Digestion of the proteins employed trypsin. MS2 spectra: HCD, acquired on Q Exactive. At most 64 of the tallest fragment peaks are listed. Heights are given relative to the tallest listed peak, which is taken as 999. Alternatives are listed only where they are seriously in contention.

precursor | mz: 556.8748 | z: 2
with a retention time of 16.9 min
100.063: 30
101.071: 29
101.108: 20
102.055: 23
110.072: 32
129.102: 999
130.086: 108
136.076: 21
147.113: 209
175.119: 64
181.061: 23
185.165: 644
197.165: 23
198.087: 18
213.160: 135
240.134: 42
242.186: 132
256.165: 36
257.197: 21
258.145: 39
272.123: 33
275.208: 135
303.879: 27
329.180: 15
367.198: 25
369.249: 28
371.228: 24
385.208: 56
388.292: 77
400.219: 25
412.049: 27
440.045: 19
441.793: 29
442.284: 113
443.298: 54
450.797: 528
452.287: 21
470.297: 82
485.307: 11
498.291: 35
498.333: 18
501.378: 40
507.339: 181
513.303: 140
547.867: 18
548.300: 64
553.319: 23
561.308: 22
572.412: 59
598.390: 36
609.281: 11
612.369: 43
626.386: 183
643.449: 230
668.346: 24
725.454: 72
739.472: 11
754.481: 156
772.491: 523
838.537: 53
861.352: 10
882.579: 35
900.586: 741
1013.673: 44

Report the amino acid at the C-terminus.
Lysine, K.

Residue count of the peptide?
Length: 10 residues.

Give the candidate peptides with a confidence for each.
VIKEAAILKK
Estimated probability: 0.99
Lower-ranked matches: none

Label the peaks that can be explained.
129.10: y1-H2O; 900.59: y8; 185.17: a2; 450.80: y8²⁺; 772.49: y7; 643.45: y6; 147.11: y1; 507.34: y9²⁺; 754.48: y7-H2O; 213.16: b2; 275.21: y2; 242.19: int. IK; 442.28: y8-NH3²⁺; 130.09: y1-NH3; 470.30: b4; 388.29: y3; 725.45: b7; 572.41: y5; 385.21: int. EAAI; 838.54: b8; 1013.67: y9; 612.37: b6; 240.13: int. KE-H2O; 501.38: y4; 258.15: int. KE; 256.17: int. AAI; 882.58: y8-H2O; 272.12: int. EAA; 441.79: y8-H2O²⁺; 369.25: int. AAIL; 400.22: int. KEAA; 371.23: int. IKE; 102.06: E immonium; 452.29: b4-H2O; 257.20: y2-H2O; 101.11: K immonium; 498.33: y9-H2O²⁺; 547.87: precursor-H2O²⁺; 329.18: int. KEA

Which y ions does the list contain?
y1, y2, y3, y4, y5, y6, y7, y8 and y9.

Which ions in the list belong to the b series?
b2, b4, b6, b7 and b8.